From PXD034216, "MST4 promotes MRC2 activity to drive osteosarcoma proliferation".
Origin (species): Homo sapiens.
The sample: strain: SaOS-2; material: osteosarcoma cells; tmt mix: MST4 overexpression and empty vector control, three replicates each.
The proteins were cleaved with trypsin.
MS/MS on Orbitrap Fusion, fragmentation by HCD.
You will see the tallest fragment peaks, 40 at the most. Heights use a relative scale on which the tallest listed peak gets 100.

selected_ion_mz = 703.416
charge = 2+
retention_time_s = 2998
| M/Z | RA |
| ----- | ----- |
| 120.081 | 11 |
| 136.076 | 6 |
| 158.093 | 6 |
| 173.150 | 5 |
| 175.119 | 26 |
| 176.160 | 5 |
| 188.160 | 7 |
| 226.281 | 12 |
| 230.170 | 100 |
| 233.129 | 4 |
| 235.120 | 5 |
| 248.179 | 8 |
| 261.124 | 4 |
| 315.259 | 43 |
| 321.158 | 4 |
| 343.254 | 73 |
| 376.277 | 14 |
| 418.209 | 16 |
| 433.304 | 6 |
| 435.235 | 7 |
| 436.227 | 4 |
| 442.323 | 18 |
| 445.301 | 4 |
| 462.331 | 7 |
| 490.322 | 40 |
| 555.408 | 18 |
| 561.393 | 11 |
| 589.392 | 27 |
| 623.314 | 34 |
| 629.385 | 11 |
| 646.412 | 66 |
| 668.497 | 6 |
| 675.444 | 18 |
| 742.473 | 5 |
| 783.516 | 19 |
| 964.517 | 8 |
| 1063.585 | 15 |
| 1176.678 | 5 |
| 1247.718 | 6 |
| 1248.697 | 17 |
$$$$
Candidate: (+229.16)-IVLIDSTPYR (confidence 99%)
Formula: C62[13C]4H109N14[15N]O18 | Bond coverage: 7 of 9 | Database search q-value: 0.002 | Source protein: Small ribosomal subunit protein eS8 (RPS8, P62241) | Position in protein: 101-110 | Neutral mass: 1404.817 Da | Specificity: one end was not made by the enzyme
Annotation:
- y1, 175.119
- y3, 435.235
- y5, 623.314
- y8, 964.517
- y9, 1063.585
- b1, 343.254
- b2, 442.323
- b3, 555.408
- b4, 668.497
- b5, 783.516
- y1-NH3, 158.093
- y2-NH3, 321.158
- y3-NH3, 418.209
- a1, 315.259
- PY-CO internal, 233.129
- PY internal, 261.124
- imm(Y), 136.076
- whole tag, 230.170